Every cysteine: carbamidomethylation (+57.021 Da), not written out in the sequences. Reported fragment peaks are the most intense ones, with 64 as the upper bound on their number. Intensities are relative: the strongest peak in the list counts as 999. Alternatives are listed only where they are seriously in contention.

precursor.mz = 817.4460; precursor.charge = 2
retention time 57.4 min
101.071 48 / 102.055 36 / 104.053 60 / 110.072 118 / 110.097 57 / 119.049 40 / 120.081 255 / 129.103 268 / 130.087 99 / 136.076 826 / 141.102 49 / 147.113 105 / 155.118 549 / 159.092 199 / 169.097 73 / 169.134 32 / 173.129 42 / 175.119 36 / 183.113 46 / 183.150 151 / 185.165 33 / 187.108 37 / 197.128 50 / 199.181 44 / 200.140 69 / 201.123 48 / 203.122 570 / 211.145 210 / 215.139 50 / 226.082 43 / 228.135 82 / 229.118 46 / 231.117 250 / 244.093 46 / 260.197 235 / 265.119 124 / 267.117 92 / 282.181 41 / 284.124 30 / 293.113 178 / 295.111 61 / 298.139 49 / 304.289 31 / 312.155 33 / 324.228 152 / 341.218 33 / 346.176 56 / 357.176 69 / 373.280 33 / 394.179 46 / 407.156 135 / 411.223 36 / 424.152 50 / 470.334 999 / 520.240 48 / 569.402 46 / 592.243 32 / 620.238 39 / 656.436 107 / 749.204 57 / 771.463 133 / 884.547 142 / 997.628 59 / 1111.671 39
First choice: VMYENLIDSVPLLK, 99%
PTMs: none | Formula: C75H124N16O22S | Precursor error: -1.4 ppm | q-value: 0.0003 | Neutral mass: 1632.877 Da | Order not shown by the fragments: V1-M2
Peak labels: 470.334 -> y4, 136.076 -> imm. Y, 203.122 -> a2, 129.103 -> y1-H2O, 231.117 -> b2, 260.197 -> y2, 211.145 -> internal PL, 293.113 -> internal YE, 324.228 -> internal PLL, 183.150 -> internal PL-CO, 884.547 -> y8, 407.156 -> internal YEN, 771.463 -> y7, 265.119 -> internal YE-CO, 656.436 -> y6, 147.113 -> y1, 130.087 -> y1-NH3, 267.117 -> internal MY-CO, 228.135 -> internal NL, 169.097 -> internal SV-H2O, 200.140 -> internal NL-CO, 357.176 -> internal ENL, 295.111 -> internal MY, 104.053 -> imm. M, 997.628 -> y9, 424.152 -> internal MYE, 197.128 -> internal VP, 201.123 -> internal ID-CO, 520.240 -> internal YENL, 569.402 -> y5, 229.118 -> internal ID, 394.179 -> b3, 244.093 -> internal EN, 226.082 -> internal EN-H2O, 620.238 -> b5-NH3, 1111.671 -> y10, 187.108 -> internal SV, 102.055 -> imm. E, 341.218 -> internal NLI, 373.280 -> y3, 169.134 -> internal VP-CO

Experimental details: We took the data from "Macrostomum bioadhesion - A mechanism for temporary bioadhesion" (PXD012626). Sample organism: Macrostomum lignano. The sample: strain: DV1. Peptides were generated by digestion with trypsin. Instrument: Q Exactive (fragmentation by HCD).